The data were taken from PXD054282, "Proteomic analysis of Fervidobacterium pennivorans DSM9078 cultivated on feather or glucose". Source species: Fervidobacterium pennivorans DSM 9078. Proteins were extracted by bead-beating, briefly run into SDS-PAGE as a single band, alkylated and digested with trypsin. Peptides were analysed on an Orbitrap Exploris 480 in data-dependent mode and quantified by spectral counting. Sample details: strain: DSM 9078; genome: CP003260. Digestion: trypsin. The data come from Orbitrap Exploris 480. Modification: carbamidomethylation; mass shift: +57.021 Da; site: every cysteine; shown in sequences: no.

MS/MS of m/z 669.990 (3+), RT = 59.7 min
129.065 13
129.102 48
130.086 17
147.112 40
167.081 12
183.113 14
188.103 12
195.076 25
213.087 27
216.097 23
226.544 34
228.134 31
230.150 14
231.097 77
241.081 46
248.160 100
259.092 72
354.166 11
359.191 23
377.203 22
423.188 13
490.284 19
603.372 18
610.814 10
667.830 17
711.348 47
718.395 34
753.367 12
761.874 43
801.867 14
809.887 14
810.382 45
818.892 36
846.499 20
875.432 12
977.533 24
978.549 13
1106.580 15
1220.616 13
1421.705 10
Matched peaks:
129.102 → y1-H2O
130.086 → y1-NH3
147.112 → y1
188.103 → int. NT-CO
216.097 → int. NT
228.134 → int. LN
230.150 → y2-H2O
231.097 → a2
241.081 → b2-H2O
248.160 → y2
259.092 → b2
354.166 → b3-H2O
359.191 → y3-H2O
377.203 → y3
490.284 → y4
603.372 → y5
610.814 → y10++
667.830 → y11++
711.348 → y12++
718.395 → y6
753.367 → y13-NH3++
761.874 → y13++
809.887 → y14-H2O++
810.382 → y14-NH3++
818.892 → y14++
846.499 → y7
875.432 → y15++
977.533 → y8
1106.580 → y9
1220.616 → y10
1421.705 → y12
Rank 1: EELNTSNNEMKDLLETK
ID confidence: 99%
Chemical formula: C82H138N22O34S | Calculated monoisotopic mass: 2006.9467 Da | Bond coverage: 15 of 16 | Source protein: S-layer protein (Ferpe_1923, H9UEM9) | Termini: one end was not made by the enzyme | Order not shown by the fragments: none